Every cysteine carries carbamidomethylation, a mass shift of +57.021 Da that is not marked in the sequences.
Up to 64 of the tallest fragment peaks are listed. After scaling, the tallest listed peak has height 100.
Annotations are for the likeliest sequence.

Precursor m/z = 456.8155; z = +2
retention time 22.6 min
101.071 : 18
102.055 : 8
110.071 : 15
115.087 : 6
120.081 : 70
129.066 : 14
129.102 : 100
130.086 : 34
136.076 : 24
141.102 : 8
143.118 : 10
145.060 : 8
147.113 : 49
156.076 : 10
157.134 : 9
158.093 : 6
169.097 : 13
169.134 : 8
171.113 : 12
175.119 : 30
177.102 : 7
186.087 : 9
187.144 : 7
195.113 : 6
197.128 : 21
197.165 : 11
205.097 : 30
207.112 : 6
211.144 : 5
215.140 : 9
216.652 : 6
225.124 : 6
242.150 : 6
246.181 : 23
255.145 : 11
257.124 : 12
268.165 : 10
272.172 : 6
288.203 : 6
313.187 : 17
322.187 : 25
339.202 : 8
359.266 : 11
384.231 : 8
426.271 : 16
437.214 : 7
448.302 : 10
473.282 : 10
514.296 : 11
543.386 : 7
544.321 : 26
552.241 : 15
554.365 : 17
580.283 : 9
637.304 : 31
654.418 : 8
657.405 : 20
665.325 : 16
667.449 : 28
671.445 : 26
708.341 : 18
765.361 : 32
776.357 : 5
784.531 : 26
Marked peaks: imm Q (101.071) | y1-H2O (129.102) | y1-NH3 (130.086) | y1 (147.113) | y2 (246.181) | int LQA (313.187) | y3 (359.266) | int LQAI (426.271) | prec-NH3++ (448.302) | y5 (543.386) | b5 (554.365) | y6-NH3 (654.418) | b6 (667.449) | y6 (671.445) | y7 (784.531)
Putative IDs: {"KLQAIIVK": "99%"}
Monoisotopic mass: 911.6168 Da
Precursor error: -0.4 ppm
Matched intensity: 37%
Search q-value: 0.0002
Protein's organism: Mycobacterium tuberculosis
Measured neutral mass: 911.616 Da

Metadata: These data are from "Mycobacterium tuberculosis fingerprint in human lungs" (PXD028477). Species in the dataset: Homo sapiens and Mycobacterium tuberculosis H37Rv. Sample details: material: exhaled breath condensate; extract: total protein, trypsin digest. Protease used: trypsin. Spectra from Q Exactive HF-X.